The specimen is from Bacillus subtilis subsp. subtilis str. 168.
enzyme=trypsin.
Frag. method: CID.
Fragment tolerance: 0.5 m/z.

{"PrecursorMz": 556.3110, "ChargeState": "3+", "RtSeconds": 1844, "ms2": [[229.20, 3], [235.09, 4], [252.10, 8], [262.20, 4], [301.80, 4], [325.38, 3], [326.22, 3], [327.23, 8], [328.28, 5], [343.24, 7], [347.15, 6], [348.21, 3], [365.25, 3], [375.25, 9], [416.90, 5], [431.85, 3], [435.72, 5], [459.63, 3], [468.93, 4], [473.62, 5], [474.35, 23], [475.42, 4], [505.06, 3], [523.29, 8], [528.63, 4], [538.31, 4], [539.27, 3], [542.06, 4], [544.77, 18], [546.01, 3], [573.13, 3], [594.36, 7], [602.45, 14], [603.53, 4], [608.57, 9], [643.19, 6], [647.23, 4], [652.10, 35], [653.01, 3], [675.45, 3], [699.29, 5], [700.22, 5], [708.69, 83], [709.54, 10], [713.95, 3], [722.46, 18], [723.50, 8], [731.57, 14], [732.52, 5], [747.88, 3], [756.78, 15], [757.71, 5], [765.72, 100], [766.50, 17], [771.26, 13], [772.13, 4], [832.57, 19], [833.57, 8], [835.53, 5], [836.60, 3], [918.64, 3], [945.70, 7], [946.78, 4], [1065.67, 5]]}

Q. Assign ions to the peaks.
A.
765.72  y14++
708.69  y13++
652.10  y12++
474.35  y4
832.57  y7
722.46  b7
602.45  y5
731.57  y6
608.57  y11++
375.25  y3
723.50  b7 isotope
833.57  y7 isotope
523.29  b5
252.10  b2
945.70  y8
594.36  b6
732.52  y6 isotope
835.53  b8
416.90  y7++
1065.67  b10
468.93  b9++
235.09  b2-NH3
475.42  y4 isotope
603.53  y5 isotope
301.80  y5++
946.78  y8 isotope
836.60  b8 isotope
365.25  b3

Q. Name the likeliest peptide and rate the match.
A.
1. HNLSAAQLTEKVLSR (confidence 99%)

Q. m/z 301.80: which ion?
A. Ion y5++ is the peak at m/z 301.80: the last 5 residues (KVLSR), charge 2+.

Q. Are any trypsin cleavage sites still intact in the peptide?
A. 1 (after K11).

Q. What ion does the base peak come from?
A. Ion y14++ is the peak at m/z 765.72: the last 14 residues (NLSAAQLTEKVLSR), charge 2+.

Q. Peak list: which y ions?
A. y3, y4, y5, y6, y7, y8, y11, y12, y13 and y14.